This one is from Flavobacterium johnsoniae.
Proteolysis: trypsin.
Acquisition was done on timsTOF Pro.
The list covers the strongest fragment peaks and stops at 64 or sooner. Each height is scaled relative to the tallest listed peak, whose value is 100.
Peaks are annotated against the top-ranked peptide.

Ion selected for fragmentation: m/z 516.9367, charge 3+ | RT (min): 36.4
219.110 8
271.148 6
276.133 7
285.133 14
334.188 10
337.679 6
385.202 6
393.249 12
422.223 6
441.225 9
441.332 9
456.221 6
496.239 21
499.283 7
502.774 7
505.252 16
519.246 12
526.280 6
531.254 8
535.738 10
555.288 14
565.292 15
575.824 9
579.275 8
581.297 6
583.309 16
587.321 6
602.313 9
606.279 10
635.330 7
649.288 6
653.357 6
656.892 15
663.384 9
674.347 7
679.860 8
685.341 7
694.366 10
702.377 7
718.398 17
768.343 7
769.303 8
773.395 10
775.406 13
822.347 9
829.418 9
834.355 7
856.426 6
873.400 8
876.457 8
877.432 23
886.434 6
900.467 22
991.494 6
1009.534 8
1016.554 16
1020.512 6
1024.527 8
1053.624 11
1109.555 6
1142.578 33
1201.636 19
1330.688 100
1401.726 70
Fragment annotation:
  219.110 b2
  276.133 b3
  393.249 y3
  526.280 b5
  718.398 y6
  775.406 y7
  876.457 y8
  1142.578 y10-18
  1330.688 y12
  1401.726 y13
Possible sequences: {"FAGIHFTGSTHVFK": "99%"}
Modifications: none
Intensity explained: 34%
Bond coverage: 8 of 13
Source protein: L-glutamate gamma-semialdehyde dehydrogenase (SAMN05444388_101152, A0A1M5FX64)
Protein's organism: Flavobacterium johnsoniae
Specificity: one end was not made by the enzyme
Stretches of unproven order: I4-H5, S9-H11, V12-K14